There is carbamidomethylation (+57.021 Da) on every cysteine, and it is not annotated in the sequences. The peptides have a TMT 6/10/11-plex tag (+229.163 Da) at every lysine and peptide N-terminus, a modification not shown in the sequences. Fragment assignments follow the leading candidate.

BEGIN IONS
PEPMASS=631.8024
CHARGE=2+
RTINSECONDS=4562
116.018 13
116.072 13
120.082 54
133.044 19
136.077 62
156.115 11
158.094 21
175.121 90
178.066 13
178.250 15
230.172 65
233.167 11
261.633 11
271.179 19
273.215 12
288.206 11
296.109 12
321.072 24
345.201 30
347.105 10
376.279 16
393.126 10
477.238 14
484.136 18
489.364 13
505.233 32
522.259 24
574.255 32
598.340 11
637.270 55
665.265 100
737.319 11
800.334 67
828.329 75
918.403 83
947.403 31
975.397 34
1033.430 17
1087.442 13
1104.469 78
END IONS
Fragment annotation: 175.121: y1+ +R | 288.206: y2+ +L | 598.340: y4+ +YF | 918.403: y6+ +CC | 345.201: b1+ +D | 505.233: b2+ +C | 665.265: b3+ +C | 828.329: b4+ +Y | 975.397: b5+ +F | 158.094: y1-NH3+ | 271.179: y2-NH3+ | 477.238: a2+ | 637.270: a3+ | 800.334: a4+ | 947.403: a5+ | 321.072: internal CC | 484.136: internal CCY | 120.082: immonium F | 133.044: immonium C(cam) | 136.077: immonium Y | 230.172: cleaved tag
Peptide call: DCCYFLR, almost certain
Molecular formula: C52[13C]4H84N13[15N]O15S2
Calculated mass: 1261.5787 Da
Precursor mass error: +9.2 ppm
Order not shown by the fragments: none

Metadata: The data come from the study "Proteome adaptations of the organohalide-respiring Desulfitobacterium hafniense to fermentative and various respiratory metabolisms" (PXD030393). Sampled organism(s): Desulfitobacterium hafniense DCB-2. Experimental condition: strain: DCB-2; material: cells; extract: OFF-Gel peptide fraction; fraction: 06. Proteins were digested with trypsin. Acquisition: HCD on Orbitrap Fusion Lumos.